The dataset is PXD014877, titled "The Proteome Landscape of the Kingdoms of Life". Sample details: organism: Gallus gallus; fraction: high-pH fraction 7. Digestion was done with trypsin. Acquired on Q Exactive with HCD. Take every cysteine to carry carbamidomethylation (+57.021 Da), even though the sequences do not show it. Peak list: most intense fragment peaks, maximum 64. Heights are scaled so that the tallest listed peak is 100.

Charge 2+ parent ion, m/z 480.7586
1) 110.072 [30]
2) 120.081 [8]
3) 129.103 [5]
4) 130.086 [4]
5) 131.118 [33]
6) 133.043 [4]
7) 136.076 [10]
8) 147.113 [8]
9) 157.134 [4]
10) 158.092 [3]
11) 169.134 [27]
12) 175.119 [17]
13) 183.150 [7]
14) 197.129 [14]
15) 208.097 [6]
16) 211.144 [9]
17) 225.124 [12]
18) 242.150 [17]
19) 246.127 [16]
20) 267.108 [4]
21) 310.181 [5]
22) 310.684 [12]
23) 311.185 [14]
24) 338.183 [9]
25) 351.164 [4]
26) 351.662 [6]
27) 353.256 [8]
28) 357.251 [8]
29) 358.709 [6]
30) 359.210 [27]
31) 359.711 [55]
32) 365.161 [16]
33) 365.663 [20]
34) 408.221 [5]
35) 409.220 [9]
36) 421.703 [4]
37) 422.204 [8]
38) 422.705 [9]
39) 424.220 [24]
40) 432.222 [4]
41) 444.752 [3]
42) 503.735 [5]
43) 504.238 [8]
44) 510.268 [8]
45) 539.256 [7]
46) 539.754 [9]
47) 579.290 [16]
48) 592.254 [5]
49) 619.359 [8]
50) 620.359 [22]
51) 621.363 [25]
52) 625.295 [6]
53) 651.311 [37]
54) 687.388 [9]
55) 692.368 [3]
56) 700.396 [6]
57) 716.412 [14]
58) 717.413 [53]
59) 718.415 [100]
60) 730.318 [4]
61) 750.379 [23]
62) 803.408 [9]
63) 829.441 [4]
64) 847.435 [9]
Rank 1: LPVGADNFK, probability 99%
Modifications: none; Elemental formula: C44H69N11O13; Calculated monoisotopic mass: 959.5076 Da; Cleavages seen: 5 of 8; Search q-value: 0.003
Peaks accounted for:
m/z 651.311: y6
m/z 424.220: y8++
m/z 750.379: y7
m/z 847.435: y8
m/z 211.144: b2
m/z 120.081: immonium F
m/z 147.113: y1
m/z 183.150: a2
m/z 408.221: y3
m/z 129.103: y1-H2O
m/z 130.086: y1-NH3